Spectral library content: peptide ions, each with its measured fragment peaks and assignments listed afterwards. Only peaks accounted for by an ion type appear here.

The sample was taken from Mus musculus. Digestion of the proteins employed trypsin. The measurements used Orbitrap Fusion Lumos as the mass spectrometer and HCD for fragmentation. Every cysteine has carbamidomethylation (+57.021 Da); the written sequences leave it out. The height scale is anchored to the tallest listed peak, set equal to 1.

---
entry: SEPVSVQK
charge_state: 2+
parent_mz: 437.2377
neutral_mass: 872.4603
x: [129.102, 130.086, 147.113, 189.087, 199.072, 217.083, 257.161, 258.146, 266.151, 275.172, 284.162, 315.168, 329.202, 374.240, 393.726, 444.245, 461.273, 482.224, 500.236, 560.341, 657.392, 786.436]
intensity: [0.93, 0.86, 1.00, 0.82, 0.07, 0.27, 0.17, 0.27, 0.19, 0.24, 0.25, 0.08, 0.48, 0.10, 0.28, 0.06, 0.67, 0.15, 0.17, 0.36, 0.77, 0.06]
annotation: ["y1-H2O", "y1-NH3", "y1", "a2", "b2-H2O", "b2", "y2-H2O", "y2-NH3", "int PVS-H2O", "y2", "int PVS", "int SVQ", "y6 2+", "y3", "y7 2+", "y4-NH3", "y4", "b5-H2O", "b5", "y5", "y6", "y7"]
Est. probability: 0.99

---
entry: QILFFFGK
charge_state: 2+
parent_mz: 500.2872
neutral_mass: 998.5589
x: [120.081, 129.102, 130.086, 147.113, 186.124, 187.108, 199.180, 204.134, 205.096, 214.155, 224.140, 225.124, 227.176, 233.165, 242.151, 261.160, 267.150, 295.145, 323.174, 333.191, 337.225, 338.209, 351.204, 355.234, 374.243, 379.717, 408.229, 442.214, 480.261, 484.294, 485.279, 491.283, 498.273, 555.296, 631.362, 645.341, 758.424, 778.427, 835.450, 853.466, 871.508]
intensity: [0.60, 0.21, 0.10, 0.19, 0.14, 0.04, 0.01, 0.71, 0.01, 0.60, 0.28, 0.06, 0.01, 0.19, 0.11, 0.22, 0.20, 0.19, 0.02, 0.03, 0.18, 0.18, 0.88, 0.03, 0.02, 0.02, 0.20, 0.03, 0.02, 0.28, 0.07, 0.80, 0.93, 0.02, 0.30, 0.96, 1.00, 0.08, 0.06, 0.04, 0.09]
annotation: ["imm. F", "y1-H2O", "y1-NH3", "y1", "y2-H2O", "y2-NH3", "int IL-CO", "y2", "int FG", "a2", "b2-H2O", "b2-NH3", "int IL", "int LF-CO", "b2", "int LF", "int FF-CO", "int FF", "y5 2+", "y3-H2O", "b3-H2O", "b3-NH3", "y3", "b3", "int ILF", "y6 2+", "int LFF", "int FFF", "y4-H2O", "b4-H2O", "b4-NH3", "prec-H2O 2+", "y4", "int LFFF", "b5-H2O", "y5", "y6", "b6-H2O", "b7-H2O", "b7", "y7"]
Est. probability: 0.99

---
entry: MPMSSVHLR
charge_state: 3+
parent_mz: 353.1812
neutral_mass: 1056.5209
x: [158.092, 175.118, 191.084, 201.106, 213.134, 219.079, 223.155, 229.101, 237.135, 251.151, 262.670, 271.174, 288.203, 324.166, 349.701, 403.167, 408.235, 411.200, 415.224, 425.262, 437.248, 507.307, 611.361, 680.379, 681.366, 698.395, 812.417, 829.434]
intensity: [0.10, 0.48, 0.07, 0.38, 0.19, 0.04, 0.05, 0.11, 0.05, 0.09, 0.05, 0.03, 0.25, 0.04, 0.09, 0.04, 0.14, 0.11, 0.04, 0.36, 0.04, 0.03, 0.32, 0.04, 0.08, 1.00, 0.07, 0.55]
annotation: ["y1-NH3", "y1", "int MS-CO", "a2", "y3 2+", "int MS", "int HL-CO", "b2", "int VH", "int HL", "y4 2+", "y2-NH3", "y2", "int SVH", "y6 2+", "int PMSS", "y3-NH3", "int SSVH", "y7 2+", "y3", "int SVHL", "y4-NH3", "y5", "y6-H2O", "y6-NH3", "y6", "y7-NH3", "y7"]
Est. probability: 0.99

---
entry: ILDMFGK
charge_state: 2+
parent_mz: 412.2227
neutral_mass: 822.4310
x: [120.081, 129.102, 130.086, 147.113, 186.124, 199.180, 204.134, 227.176, 351.201, 482.244, 597.271, 710.356]
intensity: [0.42, 0.58, 0.19, 0.34, 0.22, 0.89, 0.86, 0.17, 1.00, 0.46, 0.73, 0.64]
annotation: ["imm. F", "y1-H2O", "y1-NH3", "y1", "y2-H2O", "a2", "y2", "b2", "y3", "y4", "y5", "y6"]
Est. probability: 0.99